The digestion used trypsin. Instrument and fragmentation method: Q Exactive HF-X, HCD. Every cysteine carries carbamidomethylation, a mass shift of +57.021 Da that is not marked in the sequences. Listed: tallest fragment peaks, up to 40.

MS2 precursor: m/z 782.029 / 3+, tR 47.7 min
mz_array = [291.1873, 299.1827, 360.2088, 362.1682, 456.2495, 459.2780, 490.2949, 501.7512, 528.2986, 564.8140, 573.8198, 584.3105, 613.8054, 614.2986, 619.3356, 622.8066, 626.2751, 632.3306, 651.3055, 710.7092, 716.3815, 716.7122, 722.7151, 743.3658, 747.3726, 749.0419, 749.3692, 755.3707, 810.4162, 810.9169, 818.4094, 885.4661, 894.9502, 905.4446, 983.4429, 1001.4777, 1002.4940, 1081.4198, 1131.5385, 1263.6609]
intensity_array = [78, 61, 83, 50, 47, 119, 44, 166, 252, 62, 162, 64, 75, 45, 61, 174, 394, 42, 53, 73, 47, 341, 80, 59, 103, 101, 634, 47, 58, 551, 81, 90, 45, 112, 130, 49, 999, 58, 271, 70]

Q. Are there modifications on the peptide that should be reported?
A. Yes. On the peptide: a heavy SILAC label on R1, phosphorylation on S3, phosphorylation on S5, a SILAC label on K9 and a heavy SILAC label on R19.

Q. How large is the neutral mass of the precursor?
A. Taking the proton mass 1.00728 off the m/z and then multiplying by 3 gives 2343.065 Da.

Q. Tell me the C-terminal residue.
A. Arginine, symbol R.

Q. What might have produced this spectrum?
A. R[Label:13C(6)]QS[Phospho]VS[Phospho]PPYK[Label:2H(4)]EPSAYQSSTR[Label:13C(6)] (very high, 99%)

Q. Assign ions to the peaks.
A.
291.19 → b2
360.21 → b3-H3PO4
362.17 → b6-H3PO4++
456.25 → y4
459.28 → b4-H3PO4
490.29 → PPYK[Label:2H(4)] internal
501.75 → y9++
584.31 → y5
619.34 → PPYK[Label:2H(4)]E internal
622.81 → b10-H3PO4++
626.28 → b5-H3PO4
632.33 → y11++
747.37 → y6
749.37 → parent-H3PO4+++
810.92 → y14++
818.41 → y7
905.44 → y8
983.44 → b8-H3PO4
1002.49 → y9
1081.42 → b8
1131.54 → y10
1263.66 → y11

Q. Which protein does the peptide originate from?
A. Cyclin-dependent kinase 12 (CDK12, Q9NYV4), residues 272 to 290.

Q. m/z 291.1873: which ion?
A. mz=291.1873; ion=b2; description=the first 2 residues (RQ), charge 1+

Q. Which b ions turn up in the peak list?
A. b2 and b8.